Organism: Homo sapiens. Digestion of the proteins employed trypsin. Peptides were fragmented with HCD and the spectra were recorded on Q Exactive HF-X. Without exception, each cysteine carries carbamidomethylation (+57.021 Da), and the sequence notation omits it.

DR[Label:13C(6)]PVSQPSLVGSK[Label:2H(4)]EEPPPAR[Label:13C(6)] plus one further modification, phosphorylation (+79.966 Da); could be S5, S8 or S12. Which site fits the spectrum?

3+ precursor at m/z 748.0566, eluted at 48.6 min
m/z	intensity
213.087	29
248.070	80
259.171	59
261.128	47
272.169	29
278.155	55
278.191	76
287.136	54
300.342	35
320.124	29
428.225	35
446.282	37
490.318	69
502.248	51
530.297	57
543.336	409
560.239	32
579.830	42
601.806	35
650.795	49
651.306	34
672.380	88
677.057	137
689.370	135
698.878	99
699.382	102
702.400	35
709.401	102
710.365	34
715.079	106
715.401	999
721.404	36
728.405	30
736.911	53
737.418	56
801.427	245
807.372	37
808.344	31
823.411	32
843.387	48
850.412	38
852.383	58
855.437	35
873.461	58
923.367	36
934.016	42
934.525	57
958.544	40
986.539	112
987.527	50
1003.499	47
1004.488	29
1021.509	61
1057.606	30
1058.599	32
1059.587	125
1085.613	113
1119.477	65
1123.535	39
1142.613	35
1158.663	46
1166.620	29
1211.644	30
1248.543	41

site: S12 | peptide: DR[Label:13C(6)]PVSQPSLVGS[Phospho]K[Label:2H(4)]EEPPPAR[Label:13C(6)]. Agreement with b8 at 873.461, b9 at 986.539 and b10 at 1085.613 is found for S12 but not for S8. Take b6 at 689.370, b9 at 986.539 and b10 at 1085.613: this evidence fits S12 and not S5.

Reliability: high, 99%
Fragment matches: 446.282 y4, 543.336 y5, 272.169 y5 2+, 672.380 y6, 801.427 y7, 278.155 b2, 689.370 b6, 873.461 b8, 986.539 b9, 1085.613 b10, 1142.613 b11, 850.412 b15 2+, 1059.587 y10-H3PO4, 530.297 y10-H3PO4 2+, 1158.663 y11-H3PO4, 579.830 y11-H3PO4 2+, 728.405 y14-H3PO4 2+, 934.016 y18-H3PO4 2+, 261.128 b2-NH3, 855.437 b8-H2O, 428.225 b8-H2O 2+, 1211.644 b12-H3PO4, 736.911 b14-H3PO4 2+, 958.544 a9, 1057.606 a10, 715.401 p-H3PO4 3+, 737.418 b14-H3PO4 2+ M+1, 934.525 y18-H3PO4 2+ M+1